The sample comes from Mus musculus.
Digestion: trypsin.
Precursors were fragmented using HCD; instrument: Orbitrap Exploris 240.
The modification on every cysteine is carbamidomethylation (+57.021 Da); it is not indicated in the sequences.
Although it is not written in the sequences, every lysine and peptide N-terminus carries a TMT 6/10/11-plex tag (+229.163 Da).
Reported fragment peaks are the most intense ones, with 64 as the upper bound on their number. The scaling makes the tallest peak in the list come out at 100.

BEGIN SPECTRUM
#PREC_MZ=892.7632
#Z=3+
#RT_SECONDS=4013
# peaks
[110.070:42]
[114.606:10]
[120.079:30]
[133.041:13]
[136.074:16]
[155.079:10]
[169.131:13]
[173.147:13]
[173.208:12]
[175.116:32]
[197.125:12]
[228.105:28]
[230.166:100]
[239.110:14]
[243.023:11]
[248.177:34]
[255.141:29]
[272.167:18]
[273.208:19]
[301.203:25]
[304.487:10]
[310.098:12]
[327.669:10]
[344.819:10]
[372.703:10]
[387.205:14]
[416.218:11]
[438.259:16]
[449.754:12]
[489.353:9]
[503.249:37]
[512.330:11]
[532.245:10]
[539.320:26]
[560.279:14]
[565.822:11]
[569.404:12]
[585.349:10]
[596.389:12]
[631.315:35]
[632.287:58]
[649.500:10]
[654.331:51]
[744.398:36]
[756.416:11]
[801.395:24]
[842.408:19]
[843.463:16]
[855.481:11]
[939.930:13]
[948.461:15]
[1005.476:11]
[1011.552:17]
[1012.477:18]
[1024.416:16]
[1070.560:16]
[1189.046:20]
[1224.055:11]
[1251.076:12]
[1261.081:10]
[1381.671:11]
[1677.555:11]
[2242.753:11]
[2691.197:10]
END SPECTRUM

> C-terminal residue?
Arginine, i.e. R.

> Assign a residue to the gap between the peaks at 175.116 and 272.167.
With a residue mass of 97.053, proline (P) matches the gap of 97.051.

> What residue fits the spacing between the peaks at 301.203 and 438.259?
The gap amounts to 137.056; the matching residue is histidine (H) at residue mass 137.059.

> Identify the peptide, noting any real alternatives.
AHTDFFEAFKNYDESGSPR
Confidence: firm, 99%

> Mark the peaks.
175.116 [y1 +R], 272.167 [y2 +P], 416.218 [y4 +GS], 503.249 [y5 +S], 632.287 [y6 +E], 1024.416 [y9 +NYD], 1381.671 [y10 +K], 301.203 [b1 +A], 438.259 [b2 +H], 654.331 [b4 +TD], 327.669 [b4^2], 801.395 [b5 +F], 948.461 [b6 +F], 255.141 [y2-17], 273.208 [a1], 110.070 [imm. H], 120.079 [imm. F], 136.074 [imm. Y], 230.166 [intact tag]

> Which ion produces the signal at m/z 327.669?
For m/z 327.669, the assignment is b4^2: the first 4 residues (AHTD), charge 2+.

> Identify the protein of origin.
COP9 signalosome complex subunit 2 (Cops2, P61202), residues 254 to 272.